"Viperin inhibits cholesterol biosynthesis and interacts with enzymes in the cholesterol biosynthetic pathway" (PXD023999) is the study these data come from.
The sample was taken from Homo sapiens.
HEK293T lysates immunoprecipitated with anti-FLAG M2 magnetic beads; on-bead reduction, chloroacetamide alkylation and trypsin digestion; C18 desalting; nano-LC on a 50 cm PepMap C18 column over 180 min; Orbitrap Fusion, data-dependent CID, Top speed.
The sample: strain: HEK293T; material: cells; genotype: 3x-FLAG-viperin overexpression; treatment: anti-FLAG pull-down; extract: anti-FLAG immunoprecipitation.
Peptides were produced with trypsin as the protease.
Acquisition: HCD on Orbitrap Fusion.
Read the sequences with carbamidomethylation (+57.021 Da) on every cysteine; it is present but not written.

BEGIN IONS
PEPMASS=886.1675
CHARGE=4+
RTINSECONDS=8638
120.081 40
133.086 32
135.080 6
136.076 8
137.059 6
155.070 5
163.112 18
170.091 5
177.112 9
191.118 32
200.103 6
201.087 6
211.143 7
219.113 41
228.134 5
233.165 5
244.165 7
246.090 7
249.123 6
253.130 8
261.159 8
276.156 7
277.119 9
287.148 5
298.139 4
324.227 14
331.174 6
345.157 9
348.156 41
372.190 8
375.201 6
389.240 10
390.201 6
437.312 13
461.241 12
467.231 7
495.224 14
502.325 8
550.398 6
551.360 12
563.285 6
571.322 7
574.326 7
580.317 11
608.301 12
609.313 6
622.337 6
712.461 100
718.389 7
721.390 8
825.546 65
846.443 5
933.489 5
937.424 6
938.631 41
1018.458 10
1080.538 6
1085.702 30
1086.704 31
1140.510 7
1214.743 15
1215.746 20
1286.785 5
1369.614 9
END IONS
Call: NMVAELSSVFLDSLYSTDTVTQGSQMN(+0.98)GSPKPH [0.40]
Precursor neutral mass: 3540.641 Da
Interpreted peaks: y2 (253.130), y3++ (191.118), y6 (622.337), y11 (1140.510), y13 (1369.614), y19++ (1018.458), b2 (246.090), b3 (345.157), immonium F (120.081), immonium Y (136.076)